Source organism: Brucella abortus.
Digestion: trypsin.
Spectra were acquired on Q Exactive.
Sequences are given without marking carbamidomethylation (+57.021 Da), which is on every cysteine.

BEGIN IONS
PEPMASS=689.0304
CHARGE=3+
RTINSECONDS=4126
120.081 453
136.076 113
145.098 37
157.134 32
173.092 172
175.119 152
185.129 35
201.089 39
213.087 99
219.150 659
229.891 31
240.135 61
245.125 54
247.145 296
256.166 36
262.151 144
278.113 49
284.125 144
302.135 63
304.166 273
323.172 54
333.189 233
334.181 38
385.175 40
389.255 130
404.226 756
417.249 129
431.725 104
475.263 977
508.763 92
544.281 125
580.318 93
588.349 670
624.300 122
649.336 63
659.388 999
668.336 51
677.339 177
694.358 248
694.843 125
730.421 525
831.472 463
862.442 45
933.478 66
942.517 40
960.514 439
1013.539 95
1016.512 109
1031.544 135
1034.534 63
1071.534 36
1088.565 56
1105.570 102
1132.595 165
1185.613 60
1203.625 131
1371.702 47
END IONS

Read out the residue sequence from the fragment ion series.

The precursor at m/z 689.0304, charge 3+, has a neutral mass of 2064.069 Da.

y series, C-terminal end first, starting from the mass of water plus a proton (19.018):
y1 175.119: +156.101 = R
y2 262.151: +87.032 = S
y3 333.189: +71.038 = A
y4 404.226: +71.037 = A
y5 475.263: +71.037 = A
y6 588.349: +113.086 = L/I
y7 659.388: +71.039 = A
y8 730.421: +71.033 = A
y9 831.472: +101.051 = T
y10 960.514: +129.042 = E
y11 1031.544: +71.030 = A
y12 1132.595: +101.051 = T
y13 1203.625: +71.030 = A
Difference between MH+ and the last y ion: 861.45 = unidentified residues

Reading from the N-terminal end, the b series starts at a proton (1.007):
b2 247.145: +246.138 = a gap (could be F + V, in either order)
b3 304.166: +57.021 = G
b4 417.249: +113.083 = L/I
b5 580.318: +163.069 = Y
b6 694.358: +114.040 = N
b8 862.442: +168.084 = a gap (could be A + P, in either order)
b9 933.478: +71.036 = A
b10 1034.534: +101.056 = T
b11 1105.570: +71.036 = A

From these steps alone: <gap 246.138>GLYN<gap 168.084>ATAETAALAAASR. L is written for L/I.

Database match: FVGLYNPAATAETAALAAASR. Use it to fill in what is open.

Gap 246.138 -> FV (246.137)
Gap 168.084 -> PA (168.090)
Peptide mass: 2064.064 Da (calculated).

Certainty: 0.99
Ion assignments: 659.388 y7 | 475.263 y5 | 404.226 y4 | 588.349 y6 | 219.150 a2 | 730.421 y8 | 831.472 y9 | 120.081 imm(F) | 960.514 y10 | 247.145 b2 | 304.166 b3 | 694.358 b6 | 333.189 y3 | 677.339 b6-17 | 173.092 internal AT | 1132.595 y12 | 175.119 y1 | 262.151 y2 | 284.125 internal TAE-18 | 1031.544 y11 | 1203.625 y13 | 389.255 a4 | 417.249 b4 | 136.076 imm(Y) | 1016.512 b10-18 | 1105.570 b11 | 1013.539 y11-18 | 580.318 b5 | 933.478 b9 | 1034.534 b10 | 302.135 internal TAE | 240.135 internal PAA | 1185.613 y13-18 | 245.125 y2-17 | 278.113 internal YN | 862.442 b8 | 201.089 internal AE | 145.098 internal AT-28 | 256.166 internal AAL | 185.129 internal AL | 157.134 internal AL-28